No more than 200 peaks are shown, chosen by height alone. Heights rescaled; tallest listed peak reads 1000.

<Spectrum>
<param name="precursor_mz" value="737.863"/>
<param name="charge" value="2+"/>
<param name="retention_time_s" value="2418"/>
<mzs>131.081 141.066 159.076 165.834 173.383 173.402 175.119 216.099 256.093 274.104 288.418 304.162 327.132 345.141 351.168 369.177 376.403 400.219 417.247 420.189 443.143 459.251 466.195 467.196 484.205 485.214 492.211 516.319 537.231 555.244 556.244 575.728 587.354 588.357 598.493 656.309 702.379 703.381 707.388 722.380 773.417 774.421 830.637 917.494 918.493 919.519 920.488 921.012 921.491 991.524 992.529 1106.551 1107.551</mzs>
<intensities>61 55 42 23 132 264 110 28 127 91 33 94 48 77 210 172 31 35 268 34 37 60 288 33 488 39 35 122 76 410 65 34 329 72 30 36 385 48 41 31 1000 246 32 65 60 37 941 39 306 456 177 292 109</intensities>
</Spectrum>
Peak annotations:
* 175.119 = y1+ +R
* 304.162 = y2+ +E
* 417.247 = y3+ +I
* 516.319 = y4+ +V
* 587.354 = y5+ +A
* 702.379 = y6+ +D
* 773.417 = y7+ +A
* 920.488 = y8+ +F
* 991.524 = y9+ +A
* 1106.551 = y10+ +D
* 369.177 = b4+
* 484.205 = b5+ +D
* 555.244 = b6+ +A
* 400.219 = y3-NH3+
* 351.168 = b4-H2O+
* 466.195 = b5-H2O+
* 537.231 = b6-H2O+
* 131.081 = internal-GT-CO
* 141.066 = internal-GT-H2O
* 159.076 = internal-GT
* 256.093 = internal-GTD-H2O
* 274.104 = internal-GTD
* 345.141 = internal-GTDA
* 467.196 = b5-H2O+ isotope
* 556.244 = b6+ isotope
* 588.357 = y5+ isotope
* 703.381 = y6+ isotope
* 774.421 = y7+ isotope
* 921.491 = y8+ isotope
* 992.529 = y9+ isotope
* 1107.551 = y10+ isotope
Top hit: [Gln->pyro-Glu]-QVGTDAFADAVIER, 99%
Modifications: cyclisation to pyroglutamate on the N-terminus
Share of listed intensity explained: 86%
Backbone bonds with an ion: 10 of 13
Organism: Ferrimicrobium acidiphilum
Measured neutral mass: 1473.711 Da
Residues whose order the peaks leave open: Q1-T4

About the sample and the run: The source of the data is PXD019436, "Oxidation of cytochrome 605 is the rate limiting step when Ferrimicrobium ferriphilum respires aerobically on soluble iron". Organism(s): Ferrimicrobium acidiphilum DSM 19497. Sample details: run type: fraction series; strain: DSM 19497; material: cells; fraction: basic reverse phase fraction 06. Enzyme: trypsin. Mass spectrometer: Orbitrap Fusion. Fragmentation method: HCD.